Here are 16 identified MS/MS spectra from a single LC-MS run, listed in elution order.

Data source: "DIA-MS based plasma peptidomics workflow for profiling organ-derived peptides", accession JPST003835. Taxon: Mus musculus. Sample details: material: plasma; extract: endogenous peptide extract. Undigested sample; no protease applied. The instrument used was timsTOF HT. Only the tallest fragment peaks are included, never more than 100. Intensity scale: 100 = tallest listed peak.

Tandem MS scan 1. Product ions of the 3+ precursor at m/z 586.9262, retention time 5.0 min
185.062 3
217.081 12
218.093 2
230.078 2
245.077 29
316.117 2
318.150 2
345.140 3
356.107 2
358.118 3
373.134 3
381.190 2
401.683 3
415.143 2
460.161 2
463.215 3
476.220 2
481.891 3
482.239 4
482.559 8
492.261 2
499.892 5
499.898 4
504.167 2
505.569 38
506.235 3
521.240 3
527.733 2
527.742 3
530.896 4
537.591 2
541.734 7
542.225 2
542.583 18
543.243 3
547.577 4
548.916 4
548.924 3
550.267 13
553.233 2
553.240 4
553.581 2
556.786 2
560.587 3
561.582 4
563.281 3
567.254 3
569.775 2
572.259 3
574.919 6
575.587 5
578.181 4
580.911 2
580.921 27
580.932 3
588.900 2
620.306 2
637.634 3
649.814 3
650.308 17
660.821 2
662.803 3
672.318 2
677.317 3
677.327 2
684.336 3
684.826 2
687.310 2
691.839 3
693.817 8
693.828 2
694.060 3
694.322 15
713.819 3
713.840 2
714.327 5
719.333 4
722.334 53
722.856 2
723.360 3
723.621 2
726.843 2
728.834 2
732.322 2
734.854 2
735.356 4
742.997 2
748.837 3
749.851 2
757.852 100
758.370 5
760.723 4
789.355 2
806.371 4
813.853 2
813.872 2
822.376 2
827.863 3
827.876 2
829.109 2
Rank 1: DEAGSEAHREGETRNT
Confidence in the match: 99%
Modified residues: none
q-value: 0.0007
Protein match: Fibrinogen alpha chain (Fga, E9PV24)
Position in protein: 527-542
Fragment annotation: 217.08: a2, 245.08: b2, 316.12: b3, 345.14: a4, 373.13: b4, 460.16: b5, 481.89: y13^3, 505.57: y14^3, 541.73: b10^2, 550.27: y9^2, 580.92: parent-18^3, 620.31: y5, 650.31: y11^2, 677.32: y6, 684.83: y12-18^2, 693.82: y12^2, 713.82: y13-17^2, 722.33: y13^2, 748.84: y14-18^2, 757.85: y14^2, 806.37: y7, 813.85: y15-17^2, 822.38: y15^2

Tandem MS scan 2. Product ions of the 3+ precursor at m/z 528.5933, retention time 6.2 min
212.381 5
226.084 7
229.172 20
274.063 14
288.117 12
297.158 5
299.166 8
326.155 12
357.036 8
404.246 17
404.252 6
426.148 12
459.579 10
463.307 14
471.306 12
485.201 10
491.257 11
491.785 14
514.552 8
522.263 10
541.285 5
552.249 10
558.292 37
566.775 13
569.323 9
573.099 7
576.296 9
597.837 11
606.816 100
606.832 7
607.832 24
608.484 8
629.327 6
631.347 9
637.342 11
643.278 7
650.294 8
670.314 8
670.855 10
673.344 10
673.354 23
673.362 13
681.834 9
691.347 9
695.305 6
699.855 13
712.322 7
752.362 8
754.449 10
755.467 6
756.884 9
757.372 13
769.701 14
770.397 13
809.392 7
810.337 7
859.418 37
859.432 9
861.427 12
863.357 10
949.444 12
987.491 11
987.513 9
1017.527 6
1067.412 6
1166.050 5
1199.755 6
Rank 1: ADGQPGAKGEPGDTGVK
Confidence in the match: 99%
Modified residues: none
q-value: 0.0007
Protein match: Collagen alpha-1(I) chain (Col1a1, P11087)
Position in protein: 808-824
Fragment annotation: 226.08: b3-18, 404.25: y4, 558.29: y12^2, 576.30: y6, 606.82: y13^2, 673.35: y7, 859.42: y9, 987.51: y10

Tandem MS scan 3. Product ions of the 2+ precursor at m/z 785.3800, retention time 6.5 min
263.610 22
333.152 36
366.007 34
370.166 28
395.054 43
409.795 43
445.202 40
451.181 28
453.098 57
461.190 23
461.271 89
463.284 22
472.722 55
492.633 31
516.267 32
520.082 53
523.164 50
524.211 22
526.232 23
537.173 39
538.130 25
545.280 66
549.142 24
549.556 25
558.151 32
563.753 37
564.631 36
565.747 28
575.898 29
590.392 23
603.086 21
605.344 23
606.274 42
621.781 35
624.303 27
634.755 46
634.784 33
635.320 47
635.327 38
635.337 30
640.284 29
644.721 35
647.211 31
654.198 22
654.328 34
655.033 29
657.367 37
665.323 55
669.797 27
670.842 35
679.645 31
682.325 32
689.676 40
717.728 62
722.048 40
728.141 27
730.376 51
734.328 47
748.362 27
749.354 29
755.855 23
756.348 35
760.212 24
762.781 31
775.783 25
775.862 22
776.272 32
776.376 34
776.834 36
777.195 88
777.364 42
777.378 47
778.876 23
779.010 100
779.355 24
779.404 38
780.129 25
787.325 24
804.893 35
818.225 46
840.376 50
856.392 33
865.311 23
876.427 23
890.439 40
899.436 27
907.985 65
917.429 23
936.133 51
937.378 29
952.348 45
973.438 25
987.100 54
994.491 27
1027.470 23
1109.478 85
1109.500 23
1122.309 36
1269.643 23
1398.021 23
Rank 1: DGQPGAKGEPGDTGVKG
Confidence in the match: 90%
Modified residues: none
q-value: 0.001
Protein match: Collagen alpha-1(I) chain (Col1a1, P11087)
Position in protein: 809-825
Fragment annotation: 461.27: y5, 526.23: b6, 635.33: y14^2, 654.33: b7, 730.38: y8, 776.38: parent-18^2, 840.38: b9, 1109.48: b12, 1269.64: y14

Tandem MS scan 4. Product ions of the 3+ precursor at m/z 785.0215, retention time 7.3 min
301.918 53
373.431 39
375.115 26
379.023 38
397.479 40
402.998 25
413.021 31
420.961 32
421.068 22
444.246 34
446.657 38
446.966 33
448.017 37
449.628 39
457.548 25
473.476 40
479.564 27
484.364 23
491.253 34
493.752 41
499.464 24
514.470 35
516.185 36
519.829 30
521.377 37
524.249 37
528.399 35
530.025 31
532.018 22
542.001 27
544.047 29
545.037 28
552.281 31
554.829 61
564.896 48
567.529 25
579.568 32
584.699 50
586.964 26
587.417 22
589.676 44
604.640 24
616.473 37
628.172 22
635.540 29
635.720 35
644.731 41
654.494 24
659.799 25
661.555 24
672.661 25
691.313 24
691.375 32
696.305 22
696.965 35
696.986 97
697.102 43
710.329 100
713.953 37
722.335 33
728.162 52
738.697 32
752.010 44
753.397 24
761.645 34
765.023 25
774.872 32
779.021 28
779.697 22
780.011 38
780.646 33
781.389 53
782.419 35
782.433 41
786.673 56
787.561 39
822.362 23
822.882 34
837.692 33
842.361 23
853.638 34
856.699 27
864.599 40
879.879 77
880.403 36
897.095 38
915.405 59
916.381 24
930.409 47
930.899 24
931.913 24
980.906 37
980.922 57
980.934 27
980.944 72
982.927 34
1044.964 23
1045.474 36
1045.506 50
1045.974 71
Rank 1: TYKMADEAGSEAHREGETRNT
Confidence in the match: 90%
Modified residues: none
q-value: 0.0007
Protein match: Fibrinogen alpha chain (Fga, E9PV24)
Position in protein: 522-542
Fragment annotation: 491.25: y4, 524.25: b4, 696.31: b13^2, 696.99: y19^3, 710.33: b6, 722.34: y13^2, 779.02: parent-18^3, 822.36: y15^2, 879.88: y16^2, 915.41: y17^2, 931.91: b17^2, 980.92: y18^2, 1044.96: y19^2, 1045.47: y19^2 13C, 1045.97: y19^2 13C2

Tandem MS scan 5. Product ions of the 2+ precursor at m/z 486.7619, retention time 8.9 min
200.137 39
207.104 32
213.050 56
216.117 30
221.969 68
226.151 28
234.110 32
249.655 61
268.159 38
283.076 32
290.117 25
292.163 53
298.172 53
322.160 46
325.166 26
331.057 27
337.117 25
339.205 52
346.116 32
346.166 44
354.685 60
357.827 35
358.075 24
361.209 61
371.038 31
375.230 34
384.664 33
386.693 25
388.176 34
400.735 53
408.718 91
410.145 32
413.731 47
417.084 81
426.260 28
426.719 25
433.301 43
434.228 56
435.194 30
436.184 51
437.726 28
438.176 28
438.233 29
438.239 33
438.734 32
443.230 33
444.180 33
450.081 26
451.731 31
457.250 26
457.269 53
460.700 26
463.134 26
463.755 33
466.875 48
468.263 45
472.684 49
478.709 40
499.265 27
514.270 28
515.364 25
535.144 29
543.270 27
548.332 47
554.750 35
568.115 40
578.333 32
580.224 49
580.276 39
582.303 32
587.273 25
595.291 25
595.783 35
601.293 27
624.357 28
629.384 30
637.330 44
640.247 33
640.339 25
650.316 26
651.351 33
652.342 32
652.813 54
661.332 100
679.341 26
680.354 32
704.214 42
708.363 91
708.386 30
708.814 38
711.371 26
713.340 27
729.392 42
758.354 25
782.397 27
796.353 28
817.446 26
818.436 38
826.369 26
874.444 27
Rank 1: VGSKSGYKF
Confidence in the match: 90%
Modified residues: none
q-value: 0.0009
Protein match: WD repeat domain phosphoinositide-interacting protein 2 (Wipi2, Q80W47)
Position in protein: 29-37
Fragment annotation: 408.72: y7^2, 457.25: y3, 514.27: y4, 601.29: y5, 651.35: a7, 661.33: b7-18, 679.34: b7, 711.37: y6-18, 729.39: y6

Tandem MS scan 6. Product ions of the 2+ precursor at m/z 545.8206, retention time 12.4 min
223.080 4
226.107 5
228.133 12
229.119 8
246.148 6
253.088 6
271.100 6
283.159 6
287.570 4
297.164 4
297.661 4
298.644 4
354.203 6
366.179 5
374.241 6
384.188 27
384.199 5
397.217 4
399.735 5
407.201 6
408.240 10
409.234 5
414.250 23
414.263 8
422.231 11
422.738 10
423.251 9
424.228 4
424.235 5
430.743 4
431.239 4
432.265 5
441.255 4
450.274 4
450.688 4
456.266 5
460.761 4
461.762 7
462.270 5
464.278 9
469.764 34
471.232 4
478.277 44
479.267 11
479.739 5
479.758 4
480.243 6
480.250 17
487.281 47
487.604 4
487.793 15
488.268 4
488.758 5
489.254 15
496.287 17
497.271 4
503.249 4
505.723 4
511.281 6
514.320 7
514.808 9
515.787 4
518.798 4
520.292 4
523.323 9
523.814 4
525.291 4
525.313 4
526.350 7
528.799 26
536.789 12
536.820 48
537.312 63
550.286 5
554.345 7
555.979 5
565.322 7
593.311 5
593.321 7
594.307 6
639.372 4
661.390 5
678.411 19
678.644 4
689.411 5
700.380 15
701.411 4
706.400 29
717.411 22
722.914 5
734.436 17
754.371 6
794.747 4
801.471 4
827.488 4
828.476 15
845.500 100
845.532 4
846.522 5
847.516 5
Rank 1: QGVRLYKQV
Confidence in the match: 99%
Modified residues: none
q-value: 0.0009
Protein match: ADP-ribosylation factor-binding protein GGA2 (Gga2, Q6P5E6)
Position in protein: 307-315
Fragment annotation: 228.13: y2-18, 229.12: y2-17, 246.15: y2, 374.24: y3, 414.25: b7-18^2, 423.25: b7^2, 424.23: b4-17, 441.26: b4, 478.28: b8-18^2, 487.28: b8^2, 526.35: a5, 536.82: parent-18^2, 537.31: y4, 554.35: b5, 689.41: a6, 700.38: b6-17, 717.41: b6, 827.49: b7-18, 828.48: b7-17, 845.50: b7

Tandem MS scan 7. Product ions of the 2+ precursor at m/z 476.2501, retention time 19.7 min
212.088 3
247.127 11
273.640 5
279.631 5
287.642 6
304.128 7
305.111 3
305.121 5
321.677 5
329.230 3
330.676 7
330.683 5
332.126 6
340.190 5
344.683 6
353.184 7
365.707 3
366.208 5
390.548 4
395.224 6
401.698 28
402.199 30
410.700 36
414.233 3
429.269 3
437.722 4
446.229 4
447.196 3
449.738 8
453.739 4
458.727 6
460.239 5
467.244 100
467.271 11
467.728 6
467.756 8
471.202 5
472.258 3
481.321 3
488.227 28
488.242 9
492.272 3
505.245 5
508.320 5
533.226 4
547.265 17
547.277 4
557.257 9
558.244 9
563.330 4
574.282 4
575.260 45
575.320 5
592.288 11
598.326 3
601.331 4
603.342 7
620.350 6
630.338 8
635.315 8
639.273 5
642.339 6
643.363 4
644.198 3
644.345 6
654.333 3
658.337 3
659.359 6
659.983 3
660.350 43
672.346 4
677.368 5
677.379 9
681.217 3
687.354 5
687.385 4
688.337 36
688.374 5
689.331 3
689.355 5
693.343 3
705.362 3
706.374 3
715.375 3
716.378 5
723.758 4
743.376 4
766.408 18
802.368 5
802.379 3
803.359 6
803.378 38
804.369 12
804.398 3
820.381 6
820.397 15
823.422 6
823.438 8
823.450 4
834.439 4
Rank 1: QGYRSIDL
Confidence in the match: 99%
Modified residues: none
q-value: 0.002
Protein match: Dual E2 ubiquitin-conjugating enzyme/E3 ubiquitin-protein ligase BIRC6 (Birc6, O88738)
Position in protein: 4021-4028
Fragment annotation: 247.13: y2, 287.64: b5-18^2, 332.13: b3-17, 353.18: b6^2, 401.70: b7-18^2, 410.70: b7^2, 467.24: parent-18^2, 467.73: parent-17^2, 488.23: b4-17, 505.25: b4, 574.28: b5-18, 575.26: b5-17, 592.29: b5, 603.34: y5, 677.37: a6, 687.35: b6-18, 688.34: b6-17, 705.36: b6, 766.41: y6, 802.38: b7-18, 803.36: b7-17, 820.40: b7, 823.44: y7

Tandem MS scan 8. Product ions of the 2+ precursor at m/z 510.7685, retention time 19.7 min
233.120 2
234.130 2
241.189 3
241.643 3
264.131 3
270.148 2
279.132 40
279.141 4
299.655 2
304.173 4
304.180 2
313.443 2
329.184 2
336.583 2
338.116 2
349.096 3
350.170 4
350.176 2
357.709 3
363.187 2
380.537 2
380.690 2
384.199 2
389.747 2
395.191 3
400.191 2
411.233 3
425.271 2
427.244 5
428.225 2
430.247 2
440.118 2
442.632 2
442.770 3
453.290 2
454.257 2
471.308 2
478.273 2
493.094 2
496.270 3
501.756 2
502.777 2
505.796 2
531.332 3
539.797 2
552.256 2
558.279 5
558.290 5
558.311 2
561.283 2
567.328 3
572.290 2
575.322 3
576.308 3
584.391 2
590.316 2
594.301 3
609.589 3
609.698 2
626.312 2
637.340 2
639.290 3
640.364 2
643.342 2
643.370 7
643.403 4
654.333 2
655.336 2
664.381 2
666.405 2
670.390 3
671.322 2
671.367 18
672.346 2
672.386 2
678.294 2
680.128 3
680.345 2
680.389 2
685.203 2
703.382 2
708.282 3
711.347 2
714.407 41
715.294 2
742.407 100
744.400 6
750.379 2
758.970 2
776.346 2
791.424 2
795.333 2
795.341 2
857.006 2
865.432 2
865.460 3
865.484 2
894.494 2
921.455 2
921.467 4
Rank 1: VGNRMLAPY
Confidence in the match: 98%
Modified residues: none
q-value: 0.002
Protein match: Peroxisomal bifunctional enzyme (Ehhadh, Q9DBM2)
Position in protein: 475-483
Fragment annotation: 279.13: y2, 350.17: y3, 363.19: b7-17^2, 411.23: b8-18^2, 427.24: b4, 501.76: parent-18^2, 558.28: b5, 594.30: y5, 643.37: a6, 654.33: b6-17, 671.37: b6, 714.41: a7, 742.41: b7, 921.47: y8

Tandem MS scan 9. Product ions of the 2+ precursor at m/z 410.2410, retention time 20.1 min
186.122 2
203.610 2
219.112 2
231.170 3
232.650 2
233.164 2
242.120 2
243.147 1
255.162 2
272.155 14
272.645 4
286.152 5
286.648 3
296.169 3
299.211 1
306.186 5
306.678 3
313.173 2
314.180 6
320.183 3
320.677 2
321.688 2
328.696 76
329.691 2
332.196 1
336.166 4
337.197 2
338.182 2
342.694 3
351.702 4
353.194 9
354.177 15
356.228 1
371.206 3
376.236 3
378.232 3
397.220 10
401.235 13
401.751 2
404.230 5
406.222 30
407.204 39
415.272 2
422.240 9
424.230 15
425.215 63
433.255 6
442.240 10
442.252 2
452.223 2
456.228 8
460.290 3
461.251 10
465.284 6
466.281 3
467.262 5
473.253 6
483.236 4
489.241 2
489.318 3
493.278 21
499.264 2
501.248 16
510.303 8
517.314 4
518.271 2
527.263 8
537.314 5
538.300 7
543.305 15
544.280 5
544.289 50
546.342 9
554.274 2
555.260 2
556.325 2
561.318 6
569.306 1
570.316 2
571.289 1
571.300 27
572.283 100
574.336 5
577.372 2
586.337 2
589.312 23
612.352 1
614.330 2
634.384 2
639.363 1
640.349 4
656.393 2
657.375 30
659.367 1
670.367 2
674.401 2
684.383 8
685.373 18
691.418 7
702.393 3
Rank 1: QGGKAFIV
Confidence in the match: 99%
Modified residues: none
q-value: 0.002
Fragment annotation: 231.17: y2, 243.15: int(GGK), 286.15: b6-18^2, 286.65: b6-17^2, 314.18: int(GGKA), 332.20: int(AFI), 342.69: b7-18^2, 351.70: b7^2, 353.19: b4-18, 354.18: b4-17, 371.21: b4, 378.23: y3, 401.24: parent-18^2, 404.23: int(GKAF), 424.23: b5-18, 425.22: b5-17, 442.24: b5, 460.29: int(KAFI), 561.32: a6, 571.30: b6-18, 572.28: b6-17, 577.37: y5, 589.31: b6, 634.38: y6, 674.40: a7, 684.38: b7-18, 685.37: b7-17, 691.42: y7, 702.39: b7

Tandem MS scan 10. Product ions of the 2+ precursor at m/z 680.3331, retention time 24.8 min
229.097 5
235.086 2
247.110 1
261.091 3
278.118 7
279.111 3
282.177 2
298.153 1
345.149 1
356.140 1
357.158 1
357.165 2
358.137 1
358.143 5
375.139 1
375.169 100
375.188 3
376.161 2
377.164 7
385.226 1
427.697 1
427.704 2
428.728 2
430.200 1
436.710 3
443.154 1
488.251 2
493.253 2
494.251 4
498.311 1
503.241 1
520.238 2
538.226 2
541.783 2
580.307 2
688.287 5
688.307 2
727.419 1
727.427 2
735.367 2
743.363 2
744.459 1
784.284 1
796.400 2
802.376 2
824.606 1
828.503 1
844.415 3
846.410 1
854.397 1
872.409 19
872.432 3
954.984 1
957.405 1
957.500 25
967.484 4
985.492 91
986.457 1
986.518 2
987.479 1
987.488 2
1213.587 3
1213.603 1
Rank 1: EESRADIAIPMQ
Confidence in the match: 90%
Modified residues: none
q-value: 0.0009
Fragment annotation: 261.09: y2-17, 278.12: y2, 357.16: y3-18, 358.14: y3-17, 375.17: y3, 427.70: b8-18^2, 436.71: b8^2, 488.25: y4, 493.25: b9^2, 541.78: b10^2, 688.29: b6, 844.42: a8, 854.40: b8-18, 872.41: b8, 957.50: a9, 967.48: b9-18, 985.49: b9, 1213.59: b11

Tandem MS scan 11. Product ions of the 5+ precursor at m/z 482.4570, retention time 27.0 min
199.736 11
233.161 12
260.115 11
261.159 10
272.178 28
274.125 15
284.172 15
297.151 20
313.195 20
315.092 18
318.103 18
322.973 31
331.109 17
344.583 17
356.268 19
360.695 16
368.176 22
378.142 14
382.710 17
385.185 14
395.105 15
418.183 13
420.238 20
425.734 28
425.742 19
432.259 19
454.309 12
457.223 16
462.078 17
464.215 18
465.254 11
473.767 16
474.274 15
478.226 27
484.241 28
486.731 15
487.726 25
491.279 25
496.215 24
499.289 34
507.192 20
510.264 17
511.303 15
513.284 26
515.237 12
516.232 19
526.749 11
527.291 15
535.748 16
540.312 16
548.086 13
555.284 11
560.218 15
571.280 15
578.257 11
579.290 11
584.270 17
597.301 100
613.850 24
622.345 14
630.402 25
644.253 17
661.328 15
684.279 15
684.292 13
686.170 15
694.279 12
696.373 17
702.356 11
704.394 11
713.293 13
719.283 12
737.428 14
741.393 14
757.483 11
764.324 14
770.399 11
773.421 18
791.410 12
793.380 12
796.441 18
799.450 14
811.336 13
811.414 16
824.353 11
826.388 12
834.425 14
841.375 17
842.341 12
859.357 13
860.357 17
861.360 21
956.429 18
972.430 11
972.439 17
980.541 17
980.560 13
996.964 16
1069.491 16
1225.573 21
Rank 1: IFEEHTQSPIFVGKVVDPTHK
Confidence in the match: 90%
Modified residues: none
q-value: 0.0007
Fragment annotation: 233.16: a2, 261.16: b2, 284.17: y2, 465.25: y4-17, 486.73: b8^2, 540.31: y10^2, 579.29: y5-18, 597.30: y5, 613.85: y11^2, 696.37: y6, 972.44: b8, 980.56: y9, 1069.49: b9

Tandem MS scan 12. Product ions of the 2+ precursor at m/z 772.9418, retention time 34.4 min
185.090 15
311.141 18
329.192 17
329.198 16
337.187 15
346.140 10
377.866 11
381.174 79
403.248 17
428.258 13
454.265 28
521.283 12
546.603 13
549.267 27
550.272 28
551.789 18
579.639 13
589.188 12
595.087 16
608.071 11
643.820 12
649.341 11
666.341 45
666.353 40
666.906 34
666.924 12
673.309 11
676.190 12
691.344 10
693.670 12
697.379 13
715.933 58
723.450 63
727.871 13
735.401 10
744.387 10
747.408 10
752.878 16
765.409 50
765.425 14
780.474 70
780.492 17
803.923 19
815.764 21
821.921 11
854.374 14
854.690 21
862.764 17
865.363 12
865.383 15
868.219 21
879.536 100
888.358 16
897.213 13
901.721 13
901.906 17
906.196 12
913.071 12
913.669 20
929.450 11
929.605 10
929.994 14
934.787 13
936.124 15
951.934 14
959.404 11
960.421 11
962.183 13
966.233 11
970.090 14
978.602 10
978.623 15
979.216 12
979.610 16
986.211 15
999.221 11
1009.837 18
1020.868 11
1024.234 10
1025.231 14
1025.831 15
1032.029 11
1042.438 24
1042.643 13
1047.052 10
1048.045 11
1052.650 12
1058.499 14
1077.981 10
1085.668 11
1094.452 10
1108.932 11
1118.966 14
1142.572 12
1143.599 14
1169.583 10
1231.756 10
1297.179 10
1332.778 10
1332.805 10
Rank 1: DPPASVVVGPVVVPRG
Confidence in the match: 99%
Modified residues: none
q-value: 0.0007
Protein match: Alpha-2-HS-glycoprotein (Ahsg, P29699)
Position in protein: 275-290
Fragment annotation: 185.09: a2, 329.19: y3, 381.17: b4, 428.26: y4, 454.27: int(PASVV), 549.27: b6-18, 666.34: b7, 666.91: y14^2, 723.45: y7, 747.41: b8-18, 765.41: b8, 780.47: y8, 879.54: y9, 978.60: y10, 1332.81: y14

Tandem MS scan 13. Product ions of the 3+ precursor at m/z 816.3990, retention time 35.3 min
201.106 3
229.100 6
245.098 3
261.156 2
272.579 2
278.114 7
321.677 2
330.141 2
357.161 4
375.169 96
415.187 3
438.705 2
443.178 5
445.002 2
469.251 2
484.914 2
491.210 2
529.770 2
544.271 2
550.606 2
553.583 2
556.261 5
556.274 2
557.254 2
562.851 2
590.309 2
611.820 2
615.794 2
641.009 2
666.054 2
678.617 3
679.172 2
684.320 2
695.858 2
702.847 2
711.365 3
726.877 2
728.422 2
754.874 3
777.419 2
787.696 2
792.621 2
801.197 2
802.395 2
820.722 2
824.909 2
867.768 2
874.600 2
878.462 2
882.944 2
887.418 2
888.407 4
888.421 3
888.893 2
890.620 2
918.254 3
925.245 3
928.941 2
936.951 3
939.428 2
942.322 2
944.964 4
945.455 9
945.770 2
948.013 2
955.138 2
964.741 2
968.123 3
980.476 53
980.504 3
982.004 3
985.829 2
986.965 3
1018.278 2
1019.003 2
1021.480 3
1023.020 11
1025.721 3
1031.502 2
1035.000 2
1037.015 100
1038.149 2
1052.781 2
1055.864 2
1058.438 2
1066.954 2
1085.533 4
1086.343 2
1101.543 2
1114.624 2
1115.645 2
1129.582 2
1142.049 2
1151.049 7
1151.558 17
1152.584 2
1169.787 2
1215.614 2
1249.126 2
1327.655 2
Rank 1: (pyro)-QTTELQPLHGEESRADIAIPMQ
Confidence in the match: 90%
Modified residues: cyclisation to pyroglutamate on the N-terminus
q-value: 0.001
Fragment annotation: 201.11: int(PM-28), 229.10: int(PM), 278.11: y2, 357.16: y3-18, 375.17: y3, 443.18: b4, 556.26: b5, 684.32: b6, 824.91: y15-18^2, 888.41: b16^2, 944.96: b17^2, 980.48: b18^2, 1031.50: b9, 1037.02: b19^2, 1085.53: b20^2, 1142.05: b21-18^2, 1151.05: b21^2, 1151.56: b21^2 13C

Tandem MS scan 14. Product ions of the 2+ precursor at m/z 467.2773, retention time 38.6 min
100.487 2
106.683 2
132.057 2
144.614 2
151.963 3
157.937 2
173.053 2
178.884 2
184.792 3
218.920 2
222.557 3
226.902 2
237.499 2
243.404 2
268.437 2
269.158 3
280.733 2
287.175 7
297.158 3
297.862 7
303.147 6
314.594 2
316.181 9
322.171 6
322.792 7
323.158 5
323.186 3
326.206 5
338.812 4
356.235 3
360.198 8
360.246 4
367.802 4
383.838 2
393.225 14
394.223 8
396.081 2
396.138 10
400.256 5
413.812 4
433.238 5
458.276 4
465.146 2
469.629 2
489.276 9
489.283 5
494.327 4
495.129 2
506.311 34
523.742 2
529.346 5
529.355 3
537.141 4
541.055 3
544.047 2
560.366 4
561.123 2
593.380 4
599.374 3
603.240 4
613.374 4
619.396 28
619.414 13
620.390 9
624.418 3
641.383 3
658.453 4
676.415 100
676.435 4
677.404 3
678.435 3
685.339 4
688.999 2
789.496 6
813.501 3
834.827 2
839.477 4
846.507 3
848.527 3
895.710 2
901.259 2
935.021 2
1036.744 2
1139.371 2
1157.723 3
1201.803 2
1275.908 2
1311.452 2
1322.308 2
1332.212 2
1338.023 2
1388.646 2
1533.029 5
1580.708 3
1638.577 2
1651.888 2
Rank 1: SGLGLLARF
Confidence in the match: 99%
Modified residues: none
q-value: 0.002
Protein match: Trinucleotide repeat-containing gene 18 protein (Tnrc18, Q80WC3)
Position in protein: 1795-1803
Fragment annotation: 297.16: b4-18, 393.23: y3, 458.28: parent-18^2, 489.28: y4-17, 506.31: y4, 619.40: y5, 676.42: y6, 789.50: y7, 846.51: y8

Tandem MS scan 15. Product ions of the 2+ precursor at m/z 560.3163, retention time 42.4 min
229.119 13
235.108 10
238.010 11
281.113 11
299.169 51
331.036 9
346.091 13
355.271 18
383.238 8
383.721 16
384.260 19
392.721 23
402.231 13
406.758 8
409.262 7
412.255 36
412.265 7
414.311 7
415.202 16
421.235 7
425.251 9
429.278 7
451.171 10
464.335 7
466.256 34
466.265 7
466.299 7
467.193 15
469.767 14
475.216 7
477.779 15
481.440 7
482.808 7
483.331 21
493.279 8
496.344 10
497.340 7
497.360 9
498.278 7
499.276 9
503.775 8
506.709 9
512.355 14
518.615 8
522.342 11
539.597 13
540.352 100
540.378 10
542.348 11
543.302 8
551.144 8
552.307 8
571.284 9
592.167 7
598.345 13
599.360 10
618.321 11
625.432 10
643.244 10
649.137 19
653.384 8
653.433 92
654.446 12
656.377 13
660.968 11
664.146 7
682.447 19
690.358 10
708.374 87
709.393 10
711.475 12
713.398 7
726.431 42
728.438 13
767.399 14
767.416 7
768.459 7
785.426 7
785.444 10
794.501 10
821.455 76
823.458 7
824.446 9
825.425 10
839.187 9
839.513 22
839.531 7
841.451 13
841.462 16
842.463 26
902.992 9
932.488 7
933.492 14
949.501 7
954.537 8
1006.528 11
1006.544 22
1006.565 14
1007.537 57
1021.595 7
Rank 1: IGQLKIWDF
Confidence in the match: 99%
Modified residues: none
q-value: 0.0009
Protein match: Nucleoporin Nup43 (Nup43, P59235)
Position in protein: 192-200
Fragment annotation: 281.11: y2, 299.17: b3, 355.27: int(LKI), 384.26: a4, 402.23: y6-18^2, 412.26: b4, 466.26: y7-18^2, 467.19: y3, 477.78: b8^2, 483.33: int(QLKI), 503.78: y8^2, 512.36: a5, 522.34: b5-18, 540.35: b5, 653.43: b6, 690.36: y5-18, 708.37: y5, 821.46: y6, 839.51: b7, 932.49: y7-17, 949.50: y7, 954.54: b8, 1006.53: y8

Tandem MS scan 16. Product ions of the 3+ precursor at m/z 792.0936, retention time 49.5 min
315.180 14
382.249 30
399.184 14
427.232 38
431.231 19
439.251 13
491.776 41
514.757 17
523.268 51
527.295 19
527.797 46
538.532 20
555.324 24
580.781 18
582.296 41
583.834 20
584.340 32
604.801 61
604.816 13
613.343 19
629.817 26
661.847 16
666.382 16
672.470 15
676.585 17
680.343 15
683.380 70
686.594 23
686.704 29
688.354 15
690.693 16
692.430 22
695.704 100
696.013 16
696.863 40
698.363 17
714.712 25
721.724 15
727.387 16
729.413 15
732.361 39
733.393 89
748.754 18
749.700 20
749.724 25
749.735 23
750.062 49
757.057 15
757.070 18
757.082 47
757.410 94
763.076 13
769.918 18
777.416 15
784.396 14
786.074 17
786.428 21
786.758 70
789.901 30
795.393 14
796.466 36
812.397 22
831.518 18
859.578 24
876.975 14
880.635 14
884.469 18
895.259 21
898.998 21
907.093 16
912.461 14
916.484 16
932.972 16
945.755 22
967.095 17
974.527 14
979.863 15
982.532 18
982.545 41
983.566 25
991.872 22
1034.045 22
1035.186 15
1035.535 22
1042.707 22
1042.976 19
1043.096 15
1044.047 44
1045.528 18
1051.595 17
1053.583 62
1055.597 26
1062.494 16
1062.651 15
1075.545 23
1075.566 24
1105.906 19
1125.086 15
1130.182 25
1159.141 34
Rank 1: KPGVYTDVANYLAWIQKHIAS
Confidence in the match: 90%
Modified residues: none
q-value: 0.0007
Protein match: Coagulation factor XII (F12, Q80YC5)
Position in protein: 577-597
Fragment annotation: 382.25: b4, 427.23: y4, 491.78: y8^2, 514.76: b10-17^2, 523.27: b10^2, 527.30: y9^2, 555.32: y5, 583.83: y10^2, 604.80: b11^2, 683.38: y6, 688.35: b13-17^2, 696.86: b13^2, 789.90: b14^2, 796.47: y7, 974.53: b17^2, 982.55: y8, 1034.05: b18-18^2, 1045.53: b10, 1053.58: y9